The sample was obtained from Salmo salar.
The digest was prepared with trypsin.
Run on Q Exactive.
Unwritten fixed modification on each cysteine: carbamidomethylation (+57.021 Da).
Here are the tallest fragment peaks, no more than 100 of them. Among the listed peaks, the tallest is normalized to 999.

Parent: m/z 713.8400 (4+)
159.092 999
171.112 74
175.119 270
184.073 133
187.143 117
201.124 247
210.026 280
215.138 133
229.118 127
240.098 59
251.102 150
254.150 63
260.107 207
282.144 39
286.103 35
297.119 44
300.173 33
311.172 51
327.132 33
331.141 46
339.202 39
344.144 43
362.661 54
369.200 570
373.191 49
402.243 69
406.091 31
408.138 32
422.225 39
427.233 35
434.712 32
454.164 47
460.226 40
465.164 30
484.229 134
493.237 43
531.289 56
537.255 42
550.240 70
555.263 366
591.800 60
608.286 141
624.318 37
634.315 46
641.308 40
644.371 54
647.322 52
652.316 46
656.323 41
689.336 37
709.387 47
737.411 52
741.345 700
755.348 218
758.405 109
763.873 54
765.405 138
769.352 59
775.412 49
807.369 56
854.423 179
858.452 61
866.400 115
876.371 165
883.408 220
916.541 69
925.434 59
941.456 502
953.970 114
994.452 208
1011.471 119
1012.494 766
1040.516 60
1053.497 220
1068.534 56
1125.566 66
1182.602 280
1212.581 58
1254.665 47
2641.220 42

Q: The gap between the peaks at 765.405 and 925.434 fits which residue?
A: They sit 160.029 apart, and that matches cysteine (C) with carbamidomethylation (residue mass 160.031).

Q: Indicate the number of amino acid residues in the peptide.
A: The peptide is 26 residues long.

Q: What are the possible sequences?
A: GGIWTHICGAWSSEQGIASLWADGHR - 0.98

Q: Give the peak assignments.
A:
175.119	y1
369.200	y3
484.229	y4
555.263	y5
741.345	y6
854.423	y7
941.456	y8
1012.494	y9
1125.566	y10
1182.602	y11
591.800	y11++
763.873	y14++
652.316	b6
765.405	b7
925.434	b8
1053.497	b10
537.255	y5-H2O
362.661	y6-NH3++
647.322	y12-NH3++
755.348	y14-NH3++
634.315	b6-H2O
737.411	a7
171.112	internal GI
201.124	internal SL
300.173	internal IW
331.141	internal ICG
159.092	imm W

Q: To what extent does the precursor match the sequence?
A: The mass error is +2.1 ppm, as the calculated m/z is 713.8385.

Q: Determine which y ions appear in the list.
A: y1, y3, y4, y5, y6, y7, y8, y9, y10, y11 and y14.

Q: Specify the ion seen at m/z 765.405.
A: It is b7 at m/z 765.405: the first 7 residues (GGIWTHI), charge 1+.